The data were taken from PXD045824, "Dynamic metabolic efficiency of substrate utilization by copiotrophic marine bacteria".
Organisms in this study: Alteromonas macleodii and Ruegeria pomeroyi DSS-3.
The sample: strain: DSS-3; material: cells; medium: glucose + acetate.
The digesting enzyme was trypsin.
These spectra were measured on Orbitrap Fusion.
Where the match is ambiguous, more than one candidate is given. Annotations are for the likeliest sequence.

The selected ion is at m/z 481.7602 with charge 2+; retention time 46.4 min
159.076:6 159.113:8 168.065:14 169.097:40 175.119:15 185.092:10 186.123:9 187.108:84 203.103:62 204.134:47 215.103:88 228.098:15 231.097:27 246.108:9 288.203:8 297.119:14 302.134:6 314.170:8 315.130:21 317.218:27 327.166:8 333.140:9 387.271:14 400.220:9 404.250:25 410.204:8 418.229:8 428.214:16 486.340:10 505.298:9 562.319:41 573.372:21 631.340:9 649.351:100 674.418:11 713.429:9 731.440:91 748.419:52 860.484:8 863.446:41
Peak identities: 204.134 (y(2)), 317.218 (y(3)), 404.250 (y(4)), 505.298 (y(5)), 562.319 (y(6)), 649.351 (y(7)), 748.419 (y(8)), 863.446 (y(9)), 215.103 (b(2)), 314.170 (b(3)), 186.123 (y(2)-18), 631.340 (y(7)-18), 187.108 (a(2)), 159.076 (int GT), 228.098 (int SGT-18), 246.108 (int SGT), 302.134 (int DVS), 333.140 (int SGTS)
Likeliest peptide: VDVSGTSIGK
Probability: 99%
Precursor mass error: -2.3 ppm
Matched intensity: 57%
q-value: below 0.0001
Organism: Ruegeria pomeroyi
Precursor neutral mass: 961.506 Da
Stretches of unproven order: G9-K10
Another precursor seems to contribute: TEGTSVVLR [z=2] - 175.119 (y(1)), 231.097 (b(2)), 288.203 (y(2)), 387.271 (y(3)), 486.340 (y(4)), 573.372 (y(5)), 674.418 (y(6)), 731.440 (y(7)), 860.484 (y(8))